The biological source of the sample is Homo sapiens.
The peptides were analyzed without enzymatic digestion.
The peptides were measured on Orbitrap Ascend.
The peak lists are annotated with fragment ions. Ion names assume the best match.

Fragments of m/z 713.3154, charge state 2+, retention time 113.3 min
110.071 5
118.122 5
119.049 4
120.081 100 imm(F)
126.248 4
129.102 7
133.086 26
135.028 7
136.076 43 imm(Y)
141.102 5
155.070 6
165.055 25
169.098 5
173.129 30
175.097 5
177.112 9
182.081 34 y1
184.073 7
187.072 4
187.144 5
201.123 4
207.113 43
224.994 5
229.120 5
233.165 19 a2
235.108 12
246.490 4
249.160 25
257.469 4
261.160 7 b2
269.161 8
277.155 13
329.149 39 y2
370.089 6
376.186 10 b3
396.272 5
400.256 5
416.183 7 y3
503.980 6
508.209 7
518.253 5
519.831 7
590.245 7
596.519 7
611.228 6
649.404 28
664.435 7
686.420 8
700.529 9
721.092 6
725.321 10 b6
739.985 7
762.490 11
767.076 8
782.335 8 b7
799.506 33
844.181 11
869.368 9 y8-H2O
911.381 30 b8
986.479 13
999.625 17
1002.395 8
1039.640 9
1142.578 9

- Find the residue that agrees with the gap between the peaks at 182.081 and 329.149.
  That is a gap of 147.068, so it matches phenylalanine (F) (residue mass 147.068).

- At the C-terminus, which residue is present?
  Tyrosine, symbol Y.

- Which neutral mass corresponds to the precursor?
  In daltons, 1424.616, from (m/z − 1.00728) × 2.

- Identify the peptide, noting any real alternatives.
  FLDYDAGEVSFY
Assignment confidence: 85%
Runners-up: FLDYEAGDVSFY [10%]

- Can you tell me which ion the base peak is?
  It is imm(F) at m/z 120.081: the immonium ion of phenylalanine.